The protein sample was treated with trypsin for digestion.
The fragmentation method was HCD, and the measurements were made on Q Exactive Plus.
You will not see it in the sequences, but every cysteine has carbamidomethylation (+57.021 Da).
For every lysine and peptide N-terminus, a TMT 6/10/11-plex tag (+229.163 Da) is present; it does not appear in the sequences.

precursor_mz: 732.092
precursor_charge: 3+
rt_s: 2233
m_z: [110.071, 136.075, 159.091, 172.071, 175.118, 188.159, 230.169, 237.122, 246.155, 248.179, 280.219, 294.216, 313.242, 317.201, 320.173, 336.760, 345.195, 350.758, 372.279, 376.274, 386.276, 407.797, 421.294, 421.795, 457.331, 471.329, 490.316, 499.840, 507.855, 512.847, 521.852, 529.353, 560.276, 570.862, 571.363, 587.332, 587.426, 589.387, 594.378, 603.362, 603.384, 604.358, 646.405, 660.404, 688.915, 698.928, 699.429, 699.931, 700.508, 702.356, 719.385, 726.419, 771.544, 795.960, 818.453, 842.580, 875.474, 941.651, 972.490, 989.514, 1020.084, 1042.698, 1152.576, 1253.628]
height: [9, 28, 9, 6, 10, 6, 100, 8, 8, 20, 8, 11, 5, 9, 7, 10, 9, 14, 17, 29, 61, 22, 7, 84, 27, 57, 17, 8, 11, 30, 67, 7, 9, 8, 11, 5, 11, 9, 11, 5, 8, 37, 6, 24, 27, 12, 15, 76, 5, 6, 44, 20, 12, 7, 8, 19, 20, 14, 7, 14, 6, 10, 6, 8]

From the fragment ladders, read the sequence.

The precursor sits at m/z 732.092 with charge 3+, so the neutral mass is 2193.254 Da.

y series | from C-terminus | start H2O + H+ (19.018):
y1 376.274: +357.256 = K(+229.16)
y2 490.316: +114.042 = N
y3 604.358: +114.042 = N
y4 719.385: +115.027 = D
y5 818.453: +99.068 = V
y6 875.474: +57.021 = G
y7 989.514: +114.040 = N
y8 1152.576: +163.062 = Y
y9 1253.628: +101.052 = T
What remains between the final y ion and the whole peptide (MH+)? 940.63 = unidentified residues

b ladder, starting at 1.007 for a proton, read from the N-terminus:
b1 587.426: +586.419 = K(+229.16) with the terminal +229.16
b2 700.508: +113.082 = L/I
b3 771.544: +71.036 = A
b4 842.580: +71.036 = A
b5 941.651: +99.071 = V
b6 1042.698: +101.047 = T

The peptide KLAAVTYNGVDNNK is the match, with a theoretical mass of 2193.273 Da. The ladders do not distinguish L from I.

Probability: 99%
Fragment assignments: {"immonium Y": 136.08, "internal NG": 172.07, "whole tag": 230.17, "b1++": 294.22, "b2++": 350.76, "y1+": 376.27, "b3++": 386.28, "b4++": 421.80, "b5++": 471.33, "y2+": 490.32, "b6-H2O++": 512.85, "b6++": 521.85, "y3-NH3+": 587.33, "b1+": 587.43, "b7-H2O++": 594.38, "b7++": 603.38, "y3+": 604.36, "b8++": 660.40, "b9++": 688.92, "b2+": 700.51, "y4-NH3+": 702.36, "y4+": 719.39, "precursor-NH3+++": 726.42, "b3+": 771.54, "b11++": 795.96, "y5+": 818.45, "b4+": 842.58, "y6+": 875.47, "b5+": 941.65, "y7-NH3+": 972.49, "y7+": 989.51, "b6+": 1042.70, "y8+": 1152.58, "y9+": 1253.63}